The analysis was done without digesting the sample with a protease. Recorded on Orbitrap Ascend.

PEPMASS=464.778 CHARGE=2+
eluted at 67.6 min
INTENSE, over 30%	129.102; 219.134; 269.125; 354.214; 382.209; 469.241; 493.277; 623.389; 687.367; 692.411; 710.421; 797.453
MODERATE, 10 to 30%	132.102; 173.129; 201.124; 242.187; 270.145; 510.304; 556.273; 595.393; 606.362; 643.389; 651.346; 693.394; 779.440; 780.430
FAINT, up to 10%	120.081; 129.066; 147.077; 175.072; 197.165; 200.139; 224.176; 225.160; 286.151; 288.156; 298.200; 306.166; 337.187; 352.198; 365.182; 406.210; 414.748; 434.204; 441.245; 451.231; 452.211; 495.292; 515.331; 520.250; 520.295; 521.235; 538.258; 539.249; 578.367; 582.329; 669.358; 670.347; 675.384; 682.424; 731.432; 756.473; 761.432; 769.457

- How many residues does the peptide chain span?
  A total of 9 residues.

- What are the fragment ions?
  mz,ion
132.102,y1
147.077,internal SS-CO
175.072,internal SS
201.124,y2-H2O
219.134,y2
224.176,b2-H2O
225.160,b2-NH3
242.187,b2
269.125,internal PGN
288.156,y3-H2O
306.166,y3
382.209,internal LPGN
469.241,internal PGNIS
493.277,b5-NH3
510.304,b5
556.273,internal PGNISS
595.393,a6
606.362,b6-NH3
623.389,b6
669.358,y7-H2O
670.347,y7-NH3
682.424,a7
687.367,y7
692.411,b7-H2O
693.394,b7-NH3
710.421,b7
769.457,a8
779.440,b8-H2O
780.430,b8-NH3
797.453,b8

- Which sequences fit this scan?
    KLPGNISSL | 99%

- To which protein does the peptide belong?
  Poly(ADP-ribose) glycohydrolase (PARG, Q86W56), residues 385 to 393.